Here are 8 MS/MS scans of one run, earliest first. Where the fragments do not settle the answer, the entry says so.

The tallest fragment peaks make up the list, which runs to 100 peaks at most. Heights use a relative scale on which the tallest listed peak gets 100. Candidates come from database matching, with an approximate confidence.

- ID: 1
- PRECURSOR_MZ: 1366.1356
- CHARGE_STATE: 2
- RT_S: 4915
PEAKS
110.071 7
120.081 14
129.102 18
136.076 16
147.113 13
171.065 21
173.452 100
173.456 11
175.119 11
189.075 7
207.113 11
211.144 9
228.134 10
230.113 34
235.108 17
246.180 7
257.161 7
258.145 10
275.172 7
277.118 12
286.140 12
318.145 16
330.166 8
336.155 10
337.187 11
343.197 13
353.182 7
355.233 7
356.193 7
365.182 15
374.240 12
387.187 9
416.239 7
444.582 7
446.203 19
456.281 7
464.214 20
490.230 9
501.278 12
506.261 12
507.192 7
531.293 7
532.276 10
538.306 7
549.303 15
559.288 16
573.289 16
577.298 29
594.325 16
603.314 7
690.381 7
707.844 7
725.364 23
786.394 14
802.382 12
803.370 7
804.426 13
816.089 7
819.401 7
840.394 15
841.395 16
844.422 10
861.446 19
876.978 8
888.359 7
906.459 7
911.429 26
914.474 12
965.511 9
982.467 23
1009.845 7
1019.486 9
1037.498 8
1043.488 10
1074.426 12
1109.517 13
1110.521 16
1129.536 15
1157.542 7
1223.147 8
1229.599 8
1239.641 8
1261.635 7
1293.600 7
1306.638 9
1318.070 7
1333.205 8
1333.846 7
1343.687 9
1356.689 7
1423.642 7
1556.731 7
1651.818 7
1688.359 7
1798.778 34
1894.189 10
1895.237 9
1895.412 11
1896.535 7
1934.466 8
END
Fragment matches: 147.113 is y1, 275.172 is y2, 374.240 is y3, 594.325 is y5, 725.364 is y6, 840.394 is y7, 911.429 is y8, 982.467 is y9, 1129.536 is y10, 1423.642 is y12, 1798.778 is y15, 235.108 is b2, 336.155 is b3, 464.214 is b4, 577.298 is b5, 690.381 is b6, 804.426 is b7, 861.446 is b8, 129.102 is y1-H2O, 257.161 is y2-H2O, 258.145 is y2-NH3, 318.145 is b3-H2O, 446.203 is b4-H2O, 559.288 is b5-H2O, 844.422 is b8-NH3, 914.474 is b9-H2O, 207.113 is a2, 549.303 is a5, 343.197 is internal-TQI, 355.233 is internal-QIL, 356.193 is internal-LNGA, 456.281 is internal-TQIL, 506.261 is internal-YTQI, 507.192 is internal-PYDM, 120.081 is imm(F), 136.076 is imm(Y), 841.395 is y7 isotope
Potential peptides:
1) AYTQILNGAPYDMYFAADMGYVQK as its M+1 isotope (near certain)
Calculated mass: 2729.2506 Da
Taxon: Sulfurospirillum multivorans

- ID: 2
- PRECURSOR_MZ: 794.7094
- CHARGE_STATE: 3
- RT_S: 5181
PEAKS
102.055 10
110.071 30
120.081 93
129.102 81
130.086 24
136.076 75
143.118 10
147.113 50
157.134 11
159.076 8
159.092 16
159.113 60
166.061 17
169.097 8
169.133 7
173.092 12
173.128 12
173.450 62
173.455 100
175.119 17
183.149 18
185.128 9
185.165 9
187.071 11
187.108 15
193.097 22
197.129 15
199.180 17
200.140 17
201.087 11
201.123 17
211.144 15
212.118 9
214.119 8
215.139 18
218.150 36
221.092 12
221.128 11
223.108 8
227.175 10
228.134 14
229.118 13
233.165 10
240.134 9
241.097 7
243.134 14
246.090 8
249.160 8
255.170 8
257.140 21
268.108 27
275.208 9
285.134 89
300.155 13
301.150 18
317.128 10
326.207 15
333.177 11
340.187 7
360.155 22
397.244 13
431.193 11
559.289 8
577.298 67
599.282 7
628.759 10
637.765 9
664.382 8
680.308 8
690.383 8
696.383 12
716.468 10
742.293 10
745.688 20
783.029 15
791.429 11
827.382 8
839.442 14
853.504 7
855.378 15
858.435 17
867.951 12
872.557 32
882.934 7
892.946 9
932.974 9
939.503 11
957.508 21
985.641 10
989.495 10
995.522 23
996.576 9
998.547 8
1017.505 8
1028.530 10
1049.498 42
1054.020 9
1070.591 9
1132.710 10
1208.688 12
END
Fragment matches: none
Potential peptides: no peptide assigned

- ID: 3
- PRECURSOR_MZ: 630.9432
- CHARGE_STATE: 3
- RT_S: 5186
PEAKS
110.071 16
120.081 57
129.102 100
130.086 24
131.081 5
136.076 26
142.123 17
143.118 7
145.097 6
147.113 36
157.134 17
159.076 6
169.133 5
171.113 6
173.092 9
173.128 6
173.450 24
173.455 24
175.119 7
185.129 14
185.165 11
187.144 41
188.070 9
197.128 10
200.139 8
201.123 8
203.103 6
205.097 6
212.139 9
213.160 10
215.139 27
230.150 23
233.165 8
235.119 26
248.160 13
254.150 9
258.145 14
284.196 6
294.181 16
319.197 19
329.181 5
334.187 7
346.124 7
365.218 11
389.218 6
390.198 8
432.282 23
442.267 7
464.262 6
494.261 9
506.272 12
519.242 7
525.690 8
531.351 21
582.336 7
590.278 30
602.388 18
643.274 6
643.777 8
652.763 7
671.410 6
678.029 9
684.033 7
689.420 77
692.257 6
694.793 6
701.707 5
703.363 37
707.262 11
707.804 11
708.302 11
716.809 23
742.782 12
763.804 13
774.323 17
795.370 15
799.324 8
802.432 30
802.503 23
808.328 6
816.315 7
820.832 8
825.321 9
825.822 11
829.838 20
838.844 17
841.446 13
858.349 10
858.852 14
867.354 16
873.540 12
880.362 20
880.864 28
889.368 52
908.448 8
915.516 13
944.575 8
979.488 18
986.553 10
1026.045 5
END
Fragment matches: 147.113 is y1, 294.181 is y2, 365.218 is y3, 494.261 is y4, 841.446 is y7, 643.274 is y11^2, 716.809 is y12^2, 774.323 is y13^2, 838.844 is y14^2, 889.368 is y15^2, 215.139 is b2, 129.102 is y1-H2O, 130.086 is y1-NH3, 707.804 is y12-H2O^2, 708.302 is y12-NH3^2, 829.838 is y14-H2O^2, 880.362 is y15-H2O^2, 197.128 is b2-H2O, 187.144 is a2, 346.124 is internal-TED, 120.081 is imm(F), 643.777 is y11^2 isotope, 880.864 is y15-H2O^2 isotope
Potential peptides:
1) ITEDFGSFDTFVEAFK + a calcium ion in place of two protons (+37.947 Da) (site open) (very likely)
Taxon: Sulfurospirillum multivorans

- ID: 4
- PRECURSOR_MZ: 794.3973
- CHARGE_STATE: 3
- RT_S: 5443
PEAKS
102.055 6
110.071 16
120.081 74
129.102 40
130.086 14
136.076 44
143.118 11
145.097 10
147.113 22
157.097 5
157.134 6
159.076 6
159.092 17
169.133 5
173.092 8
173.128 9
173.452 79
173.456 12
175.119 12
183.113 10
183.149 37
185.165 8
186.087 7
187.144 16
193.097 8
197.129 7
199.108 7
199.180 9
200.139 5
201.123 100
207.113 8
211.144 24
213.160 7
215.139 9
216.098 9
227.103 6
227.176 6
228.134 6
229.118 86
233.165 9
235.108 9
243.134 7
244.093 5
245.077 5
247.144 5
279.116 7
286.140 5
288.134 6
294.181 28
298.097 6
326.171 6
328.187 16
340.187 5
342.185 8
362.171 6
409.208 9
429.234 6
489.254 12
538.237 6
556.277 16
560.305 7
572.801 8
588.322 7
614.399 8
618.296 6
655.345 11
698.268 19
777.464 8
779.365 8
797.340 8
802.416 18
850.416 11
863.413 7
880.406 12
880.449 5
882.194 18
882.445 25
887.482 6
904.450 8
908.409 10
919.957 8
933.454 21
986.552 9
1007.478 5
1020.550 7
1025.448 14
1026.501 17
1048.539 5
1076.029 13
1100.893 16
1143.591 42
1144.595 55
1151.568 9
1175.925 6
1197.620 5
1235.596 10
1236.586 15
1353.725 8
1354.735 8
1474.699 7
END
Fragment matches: 147.113 is y1, 294.181 is y2, 409.208 is y3, 556.277 is y4, 655.345 is y5, 802.416 is y6, 933.454 is y7, 1143.591 is y9, 1353.725 is y11, 229.118 is b2, 328.187 is b3, 429.234 is b4, 1025.448 is b9, 618.296 is b11^2, 129.102 is y1-H2O, 130.086 is y1-NH3, 201.123 is a2, 342.185 is internal-PIM, 362.171 is internal-VFD, 489.254 is internal-PIMF, 588.322 is internal-PIMFV, 110.071 is imm(H), 120.081 is imm(F), 1144.595 is y9 isotope, 1354.735 is y11 isotope
Potential peptides:
1) DLVTNNAHC[Carbamidomethyl]PIPIMFVFDFK as its M+3 isotope (near certain)
Calculated mass: 2377.1599 Da
Taxon: Sulfurospirillum multivorans

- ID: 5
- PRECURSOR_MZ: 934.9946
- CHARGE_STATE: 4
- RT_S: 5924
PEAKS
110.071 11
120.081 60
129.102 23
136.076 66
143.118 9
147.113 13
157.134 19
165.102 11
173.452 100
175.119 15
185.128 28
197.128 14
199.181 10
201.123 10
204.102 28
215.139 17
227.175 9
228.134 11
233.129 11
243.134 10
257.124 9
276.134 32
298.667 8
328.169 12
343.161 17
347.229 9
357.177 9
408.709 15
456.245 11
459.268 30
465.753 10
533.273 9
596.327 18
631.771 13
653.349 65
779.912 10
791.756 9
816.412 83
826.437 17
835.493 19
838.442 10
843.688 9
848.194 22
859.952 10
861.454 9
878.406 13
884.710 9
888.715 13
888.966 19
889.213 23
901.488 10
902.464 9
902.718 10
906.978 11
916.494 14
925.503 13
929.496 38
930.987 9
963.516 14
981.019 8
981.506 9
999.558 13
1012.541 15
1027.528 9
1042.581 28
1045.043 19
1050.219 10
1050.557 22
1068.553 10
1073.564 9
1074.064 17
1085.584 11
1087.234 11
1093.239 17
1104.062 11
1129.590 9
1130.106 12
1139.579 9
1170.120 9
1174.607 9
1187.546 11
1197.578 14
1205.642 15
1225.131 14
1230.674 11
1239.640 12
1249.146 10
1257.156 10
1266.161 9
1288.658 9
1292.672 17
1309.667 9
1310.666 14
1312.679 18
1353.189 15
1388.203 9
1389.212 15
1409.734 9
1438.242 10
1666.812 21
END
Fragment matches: 175.119 is y1, 459.268 is y5, 596.327 is y6, 298.667 is y6^2, 653.349 is y7, 816.412 is y8, 408.709 is y8^2, 929.496 is y9, 1042.581 is y10, 1205.642 is y11, 1292.672 is y12, 859.952 is y17^2, 916.494 is y18^2, 981.019 is y19^2, 1045.043 is y20^2, 1170.120 is y22^2, 901.488 is y25^3, 1050.219 is y29^3, 888.715 is y32^4, 185.128 is b2, 1073.564 is b19^2, 1130.106 is b20^2, 791.756 is b21^3, 1266.161 is b23^2, 1093.239 is b29^3, 1257.156 is b23-H2O^2, 157.134 is a2, 199.181 is internal-LI-CO, 215.139 is internal-EL-CO, 227.175 is internal-LI, 228.134 is internal-LN, 243.134 is internal-EL, 257.124 is internal-QQ, 276.134 is internal-FQ, 110.071 is imm(H), 120.081 is imm(F), 136.076 is imm(Y), 888.966 is y32^4 isotope, 889.213 is y32^4 2nd isotope, 1050.557 is y29^3 isotope, 1074.064 is b19^2 isotope
Potential peptides:
1) IAFQQNFNALIHHIQELGALNASYLIYGHGAVGR as its M+1 isotope (near certain)
Calculated mass: 3734.9434 Da
Taxon: Sulfurospirillum multivorans

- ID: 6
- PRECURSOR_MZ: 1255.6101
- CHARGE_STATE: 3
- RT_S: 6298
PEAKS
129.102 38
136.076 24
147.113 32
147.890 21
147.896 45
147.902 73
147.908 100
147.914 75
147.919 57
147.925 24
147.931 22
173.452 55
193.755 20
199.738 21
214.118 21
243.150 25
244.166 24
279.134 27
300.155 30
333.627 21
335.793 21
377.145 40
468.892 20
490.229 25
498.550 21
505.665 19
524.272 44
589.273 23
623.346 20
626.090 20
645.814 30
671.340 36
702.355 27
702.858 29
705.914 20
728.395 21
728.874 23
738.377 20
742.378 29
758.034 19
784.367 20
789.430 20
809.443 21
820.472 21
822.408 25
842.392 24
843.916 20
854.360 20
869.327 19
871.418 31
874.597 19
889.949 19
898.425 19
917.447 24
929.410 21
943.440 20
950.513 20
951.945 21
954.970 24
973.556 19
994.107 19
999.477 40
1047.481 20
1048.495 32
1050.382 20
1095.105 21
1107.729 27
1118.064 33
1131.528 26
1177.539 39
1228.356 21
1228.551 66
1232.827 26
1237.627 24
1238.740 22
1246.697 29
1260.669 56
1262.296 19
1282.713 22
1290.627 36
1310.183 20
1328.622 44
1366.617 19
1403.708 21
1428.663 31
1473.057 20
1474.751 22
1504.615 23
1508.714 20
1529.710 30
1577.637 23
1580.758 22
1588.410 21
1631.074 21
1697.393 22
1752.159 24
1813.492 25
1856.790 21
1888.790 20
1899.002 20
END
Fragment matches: 147.113 is y1, 524.272 is y4, 671.340 is y5, 742.378 is y6, 871.418 is y7, 999.477 is y8, 1228.551 is y10, 1428.663 is y12, 1529.710 is y13, 377.145 is b3, 490.229 is b4, 1048.495 is b9, 1177.539 is b10, 589.273 is b10^2, 1290.627 is b11, 645.814 is b11^2, 1403.708 is b12, 702.355 is b12^2, 1474.751 is b13, 954.970 is b17^2, 1118.064 is b20^2, 129.102 is y1-H2O, 728.874 is b13-H2O^2, 843.916 is b15-H2O^2, 917.447 is b16-H2O^2, 136.076 is imm(Y), 702.858 is b12^2 isotope
Potential peptides:
1) NDFLDKDSIEILAETFGINVTTVNDQEAFDYVK as its M+1 isotope (likely)
2) NDFLDKDSIEILAETFGIN[Deamidated]VTTVNDQEAFDYVK (long shot)
Deamidation and a 13C precursor both add about 1 Da.

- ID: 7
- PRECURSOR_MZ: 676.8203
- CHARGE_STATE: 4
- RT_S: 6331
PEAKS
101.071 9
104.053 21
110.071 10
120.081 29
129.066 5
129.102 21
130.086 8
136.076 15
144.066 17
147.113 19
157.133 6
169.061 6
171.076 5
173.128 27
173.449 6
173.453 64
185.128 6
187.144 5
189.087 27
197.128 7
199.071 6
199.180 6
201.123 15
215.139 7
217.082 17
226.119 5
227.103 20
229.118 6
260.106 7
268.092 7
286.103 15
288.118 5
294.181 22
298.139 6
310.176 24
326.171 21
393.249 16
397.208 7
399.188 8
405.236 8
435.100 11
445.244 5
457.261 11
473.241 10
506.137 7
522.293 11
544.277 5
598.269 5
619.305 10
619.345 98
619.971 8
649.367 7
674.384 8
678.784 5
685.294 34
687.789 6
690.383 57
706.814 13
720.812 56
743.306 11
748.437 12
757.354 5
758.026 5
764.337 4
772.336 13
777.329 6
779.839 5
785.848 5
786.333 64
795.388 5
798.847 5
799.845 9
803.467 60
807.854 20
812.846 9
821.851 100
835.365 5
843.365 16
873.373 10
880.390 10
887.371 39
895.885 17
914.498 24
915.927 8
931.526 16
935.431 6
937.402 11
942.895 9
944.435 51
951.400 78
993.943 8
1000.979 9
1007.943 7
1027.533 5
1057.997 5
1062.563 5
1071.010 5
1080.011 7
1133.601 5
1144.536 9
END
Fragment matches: 147.113 is y1, 294.181 is y2, 393.249 is y3, 197.128 is y3^2, 522.293 is y4, 619.345 is y5, 310.176 is y5^2, 690.383 is y6, 803.467 is y7, 931.526 is y8, 1062.563 is y9, 1133.601 is y10, 915.927 is y17^2, 944.435 is y18^2, 1000.979 is y19^2, 1080.011 is y21^2, 1144.536 is y22^2, 217.082 is b2, 129.102 is y1-H2O, 130.086 is y1-NH3, 914.498 is y8-NH3, 457.261 is y8-H2O^2, 935.431 is y18-H2O^2, 1071.010 is y21-H2O^2, 199.071 is b2-H2O, 286.103 is b3-H2O, 399.188 is b4-H2O, 189.087 is a2, 288.118 is internal-EGT, 298.139 is internal-APE, 326.171 is internal-PEV, 397.208 is internal-APEV, 473.241 is internal-PEVF, 101.071 is imm(Q), 104.053 is imm(M), 120.081 is imm(F)
Potential peptides:
1) DTSIEGTIGGGTLEAMAMQLAPEVFK, carrying a calcium ion in place of two protons (+37.947 Da) at an undetermined site (very likely)
Taxon: Sulfurospirillum multivorans

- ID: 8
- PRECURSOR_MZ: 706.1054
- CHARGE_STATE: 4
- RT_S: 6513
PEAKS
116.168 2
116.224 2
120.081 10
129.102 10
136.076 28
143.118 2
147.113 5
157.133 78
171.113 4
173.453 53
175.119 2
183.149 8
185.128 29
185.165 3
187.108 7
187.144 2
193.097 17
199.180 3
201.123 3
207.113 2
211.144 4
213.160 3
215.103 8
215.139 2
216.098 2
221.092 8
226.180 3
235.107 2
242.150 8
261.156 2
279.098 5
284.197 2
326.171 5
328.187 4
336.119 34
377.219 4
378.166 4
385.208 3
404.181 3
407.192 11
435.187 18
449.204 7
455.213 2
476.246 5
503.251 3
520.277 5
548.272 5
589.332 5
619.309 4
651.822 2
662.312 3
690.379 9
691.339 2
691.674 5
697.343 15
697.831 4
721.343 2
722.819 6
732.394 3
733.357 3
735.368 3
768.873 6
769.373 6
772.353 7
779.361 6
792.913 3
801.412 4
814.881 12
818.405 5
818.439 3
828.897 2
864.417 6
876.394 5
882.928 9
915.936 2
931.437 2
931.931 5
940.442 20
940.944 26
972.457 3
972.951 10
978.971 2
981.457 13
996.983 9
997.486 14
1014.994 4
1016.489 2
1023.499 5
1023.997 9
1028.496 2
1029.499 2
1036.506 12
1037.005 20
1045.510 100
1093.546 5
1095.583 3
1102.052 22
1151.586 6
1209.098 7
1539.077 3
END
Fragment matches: none
Potential peptides: not identified

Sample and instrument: Organisms in this study: Sulfurospirillum multivorans and Sulfurospirillum cavolei NBRC 109482. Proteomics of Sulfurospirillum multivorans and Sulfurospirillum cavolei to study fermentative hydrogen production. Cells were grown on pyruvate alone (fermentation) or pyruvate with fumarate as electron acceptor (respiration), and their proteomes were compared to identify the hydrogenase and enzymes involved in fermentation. Proteolysis was carried out with trypsin. MS instrument: Orbitrap Fusion | fragmentation: HCD.